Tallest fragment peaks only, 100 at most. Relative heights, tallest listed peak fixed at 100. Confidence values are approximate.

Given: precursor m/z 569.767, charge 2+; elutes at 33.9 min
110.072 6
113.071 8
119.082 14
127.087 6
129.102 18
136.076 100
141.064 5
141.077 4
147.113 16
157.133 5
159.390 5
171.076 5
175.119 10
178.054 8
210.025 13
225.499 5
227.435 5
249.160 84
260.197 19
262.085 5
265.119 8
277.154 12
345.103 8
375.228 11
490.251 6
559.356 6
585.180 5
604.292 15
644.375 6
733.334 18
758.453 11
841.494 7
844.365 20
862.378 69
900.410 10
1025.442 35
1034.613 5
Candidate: LYEENDDLK
Conf.: 99%
PTMs: none; Calculated monoisotopic mass: 1137.5190 Da; Bonds covered: 8 of 8; Order taken from the database: none
Annotated peaks:
129.102  y1-18
136.076  immonium Y
147.113  y1
249.160  a2
260.197  y2
277.154  b2
345.103  internal-NDD
375.228  y3
490.251  y4
604.292  y5
733.334  y6
844.365  y7-18
862.378  y7
1025.442  y8

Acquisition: Enzyme used for proteolysis: trypsin. These are HCD spectra acquired on Q Exactive.